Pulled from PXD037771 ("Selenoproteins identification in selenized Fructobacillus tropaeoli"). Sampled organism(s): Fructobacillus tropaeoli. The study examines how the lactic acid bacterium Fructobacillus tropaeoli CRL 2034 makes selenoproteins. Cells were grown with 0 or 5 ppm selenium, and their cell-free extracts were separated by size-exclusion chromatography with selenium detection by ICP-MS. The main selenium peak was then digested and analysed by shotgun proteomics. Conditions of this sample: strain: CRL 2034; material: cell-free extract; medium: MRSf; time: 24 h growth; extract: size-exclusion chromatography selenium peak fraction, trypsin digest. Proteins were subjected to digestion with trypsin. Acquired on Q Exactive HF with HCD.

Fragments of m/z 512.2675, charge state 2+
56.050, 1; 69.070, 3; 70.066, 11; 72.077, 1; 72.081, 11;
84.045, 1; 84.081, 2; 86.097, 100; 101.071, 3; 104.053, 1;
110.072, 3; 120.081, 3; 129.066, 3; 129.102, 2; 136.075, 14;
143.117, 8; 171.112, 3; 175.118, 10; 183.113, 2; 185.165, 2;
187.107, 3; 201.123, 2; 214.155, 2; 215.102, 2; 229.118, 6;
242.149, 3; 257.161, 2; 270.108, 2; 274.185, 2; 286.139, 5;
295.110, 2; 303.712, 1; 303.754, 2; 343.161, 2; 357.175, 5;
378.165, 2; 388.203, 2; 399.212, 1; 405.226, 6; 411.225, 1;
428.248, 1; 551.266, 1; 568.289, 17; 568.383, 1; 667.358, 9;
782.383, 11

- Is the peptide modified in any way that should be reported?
  No, nothing to report.

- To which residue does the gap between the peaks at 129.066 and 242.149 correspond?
  It works out to 113.083, which fits leucine or isoleucine (L/I) (residue mass 113.084).

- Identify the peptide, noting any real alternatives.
  AGIDVYMVR
Match probability: 99%

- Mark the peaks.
  175.118 [y1], 274.185 [y2], 405.226 [y3], 568.289 [y4], 667.358 [y5], 782.383 [y6], 129.066 [b2], 242.149 [b3], 357.175 [b4], 257.161 [y2-17], 388.203 [y3-17], 551.266 [y4-17], 101.071 [a2], 214.155 [a3], 143.117 [internal-GI-28], 171.112 [internal-GI], 187.107 [internal-DV-28], 201.123 [internal-ID-28], 215.102 [internal-DV], 229.118 [internal-ID], 286.139 [internal-GID], 295.110 [internal-YM], 378.165 [internal-DVY], 72.081 [immonium V], 86.097 [immonium L/I], 104.053 [immonium M], 136.075 [immonium Y]

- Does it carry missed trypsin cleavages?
  No site was missed.